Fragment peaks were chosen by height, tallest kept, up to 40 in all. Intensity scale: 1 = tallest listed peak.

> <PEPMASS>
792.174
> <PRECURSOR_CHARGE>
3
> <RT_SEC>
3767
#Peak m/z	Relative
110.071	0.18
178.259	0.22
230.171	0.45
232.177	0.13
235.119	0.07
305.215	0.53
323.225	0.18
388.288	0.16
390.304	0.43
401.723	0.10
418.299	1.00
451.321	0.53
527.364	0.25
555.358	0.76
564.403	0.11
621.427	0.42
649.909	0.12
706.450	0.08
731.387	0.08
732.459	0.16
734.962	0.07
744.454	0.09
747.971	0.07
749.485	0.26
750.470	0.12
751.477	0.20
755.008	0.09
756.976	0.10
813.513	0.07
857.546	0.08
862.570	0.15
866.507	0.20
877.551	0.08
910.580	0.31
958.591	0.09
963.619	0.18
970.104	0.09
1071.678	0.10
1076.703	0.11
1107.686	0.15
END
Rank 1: [TMTpro]-IHPVDK[TMTpro]LTIQGLK[TMTpro] (confident)
PTMs: a TMTpro tag on the N-terminus, a TMTpro tag on K6 and a TMTpro tag on K13
Backbone bonds with an ion: 11 of 12
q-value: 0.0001
Source protein: Aconitate hydratase, mitochondrial (Aco2, Q99KI0)
Position in protein: 718-730
Protein's organism: Mus musculus
Precursor neutral mass: 2373.500 Da
Residues the ladder does not order: P3-V4
Explained peaks: 451.32 -> y1 +K[TMTpro], 564.40 -> y2 +L, 621.43 -> y3 +G, 749.49 -> y4 +Q, 862.57 -> y5 +I, 963.62 -> y6 +T, 1076.70 -> y7 +L, 755.01 -> y8^2 +K[TMTpro], 910.58 -> y11^2 +PVD, 418.30 -> b1 +[TMTpro]-I, 555.36 -> b2 +H, 751.48 -> b4 +PV, 866.51 -> b5 +D, 649.91 -> b6^2 +K[TMTpro], 706.45 -> b7^2 +L, 756.98 -> b8^2 +T, 813.51 -> b9^2 +I, 877.55 -> b10^2 +Q, 732.46 -> y4-17, 970.10 -> y12-18^2, 747.97 -> b8-18^2, 390.30 -> a1, 527.36 -> a2, 235.12 -> int. HP, 744.45 -> int. PVDK[TMTpro], 857.55 -> int. PVDK[TMTpro]L, 958.59 -> int. PVDK[TMTpro]LT, 110.07 -> imm. H, 305.22 -> tag ion

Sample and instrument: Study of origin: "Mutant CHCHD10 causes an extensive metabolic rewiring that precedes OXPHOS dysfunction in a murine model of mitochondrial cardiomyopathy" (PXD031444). Derived from Mus musculus. Experimental condition: material: heart. The digest was prepared with trypsin. Instrument: Orbitrap Fusion Lumos, HCD.